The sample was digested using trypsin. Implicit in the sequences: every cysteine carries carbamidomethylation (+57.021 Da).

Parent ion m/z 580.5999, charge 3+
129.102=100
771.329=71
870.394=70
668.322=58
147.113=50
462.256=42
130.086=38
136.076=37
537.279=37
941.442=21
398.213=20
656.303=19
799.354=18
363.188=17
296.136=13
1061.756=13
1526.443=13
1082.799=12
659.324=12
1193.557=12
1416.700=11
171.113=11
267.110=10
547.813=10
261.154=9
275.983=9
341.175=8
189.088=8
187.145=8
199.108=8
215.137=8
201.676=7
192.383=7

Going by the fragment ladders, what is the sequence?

The precursor appears at m/z 580.5999 with charge 3+; its neutral mass is 1738.778 Da.

y series read C-terminus first; origin at water plus a proton (19.018):
y1 147.113: +128.095 = K
y2 261.154: +114.041 = N
y3 398.213: +137.059 = H
y5 656.303: +258.090 = a gap consistent with E + E
y6 771.329: +115.026 = D
y8 941.442: +170.113 = maybe A + V, or G + L/I; order not shown
From the final y ion to the full peptide (MH+): 798.34 = a gap of unknown composition

With a proton (1.007) as the starting point, the b ladder from the N-terminus reads:
b(n) 296.136: +295.129 = a gap of unknown composition
b(n) 537.279: +241.143 = maybe L/I + Q; order not shown
b(n) 668.322: +131.043 = M
b(n) 799.354: +131.032 = M
b(n) 870.394: +71.040 = A

Given the precursor mass, the b ion at 870.394 and the y ion at 771.329 break bonds that are 99.07 apart: V

Putting the steps together: [295.129 Da][241.143 Da]MMAVD[258.090 Da]HNK. This is not a full sequence.

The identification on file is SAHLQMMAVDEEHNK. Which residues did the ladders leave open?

295.129 = SAH (calculated 295.128)
241.143 = LQ (calculated 241.143)
258.090 = EE (calculated 258.085)
Total: 1738.777 Da calculated, 1738.778 Da from the precursor.

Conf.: 99%
Marked peaks: 129.102 y1-H2O; 130.086 y1-NH3; 147.113 y1; 171.113 internal AV; 261.154 y2; 267.110 internal EH; 296.136 b3; 398.213 y3; 537.279 b5; 656.303 y5; 668.322 b6; 771.329 y6; 799.354 b7; 870.394 b8; 941.442 y8